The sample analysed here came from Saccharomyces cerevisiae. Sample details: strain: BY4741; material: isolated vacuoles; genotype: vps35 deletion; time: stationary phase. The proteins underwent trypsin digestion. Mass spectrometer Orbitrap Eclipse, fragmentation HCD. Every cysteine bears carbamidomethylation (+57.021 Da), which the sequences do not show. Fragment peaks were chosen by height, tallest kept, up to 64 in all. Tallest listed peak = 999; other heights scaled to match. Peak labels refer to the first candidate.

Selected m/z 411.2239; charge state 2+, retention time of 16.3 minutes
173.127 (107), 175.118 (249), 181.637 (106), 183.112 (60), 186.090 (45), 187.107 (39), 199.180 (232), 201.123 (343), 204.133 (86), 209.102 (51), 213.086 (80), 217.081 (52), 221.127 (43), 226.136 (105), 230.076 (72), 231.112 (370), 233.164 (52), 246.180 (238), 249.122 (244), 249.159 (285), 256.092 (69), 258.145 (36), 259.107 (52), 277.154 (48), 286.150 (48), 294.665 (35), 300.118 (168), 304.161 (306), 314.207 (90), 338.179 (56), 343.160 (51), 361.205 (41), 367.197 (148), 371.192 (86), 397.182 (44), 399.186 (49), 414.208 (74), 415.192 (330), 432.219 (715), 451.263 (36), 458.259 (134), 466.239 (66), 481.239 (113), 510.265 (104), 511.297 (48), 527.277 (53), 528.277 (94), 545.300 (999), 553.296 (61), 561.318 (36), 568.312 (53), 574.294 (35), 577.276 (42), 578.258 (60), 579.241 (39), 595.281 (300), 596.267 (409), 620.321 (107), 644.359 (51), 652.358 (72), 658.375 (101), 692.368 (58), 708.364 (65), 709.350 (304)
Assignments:
mz,ion
246.180,y2 +VK
361.205,y3 +D
458.259,y4 +P
658.375,y6 +LS
277.154,b2 +YL
527.277,y5-18
249.159,a2
300.118,int(SPD)
399.186,int(SPDV)
Best hit: YLSPDVK
Confidence in the match: almost certain
Other contenders: none found
Modifications: none
Calculated monoisotopic mass: 820.4331 Da
Explained intensity: 13%
Bonds covered: 5 of 6
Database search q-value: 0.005
Protein match: RNA polymerase II transcription factor B subunit 3 (TFB3, Q03290)
Taxon: Saccharomyces cerevisiae